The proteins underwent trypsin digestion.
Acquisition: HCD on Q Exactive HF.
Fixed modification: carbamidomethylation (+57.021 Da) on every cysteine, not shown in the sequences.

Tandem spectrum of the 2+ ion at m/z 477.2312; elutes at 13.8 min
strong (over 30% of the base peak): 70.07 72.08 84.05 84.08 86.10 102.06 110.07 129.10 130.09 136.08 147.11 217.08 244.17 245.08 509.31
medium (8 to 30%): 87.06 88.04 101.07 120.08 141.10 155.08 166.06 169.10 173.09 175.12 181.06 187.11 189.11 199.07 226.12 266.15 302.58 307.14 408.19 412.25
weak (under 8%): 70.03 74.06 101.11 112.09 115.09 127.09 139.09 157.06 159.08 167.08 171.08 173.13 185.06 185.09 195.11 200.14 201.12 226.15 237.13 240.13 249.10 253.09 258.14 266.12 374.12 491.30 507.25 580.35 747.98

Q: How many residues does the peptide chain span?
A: Residues: 9.

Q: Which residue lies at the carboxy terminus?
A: K, that is, lysine.

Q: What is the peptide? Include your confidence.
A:
  DEEAPPAPK, 99%

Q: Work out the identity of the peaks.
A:
- P immonium, 70.07
- E-H2O immonium, 84.05
- K-NH3 immonium, 84.08
- a1, 88.04
- K immonium, 101.11
- E immonium, 102.06
- y1-H2O, 129.10
- y1-NH3, 130.09
- y1, 147.11
- a2, 217.08
- y2-H2O, 226.15
- y2, 244.17
- b2, 245.08
- internal APP, 266.15
- b3, 374.12
- y4, 412.25
- y5, 509.31
- y6, 580.35

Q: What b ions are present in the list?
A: b2 and b3.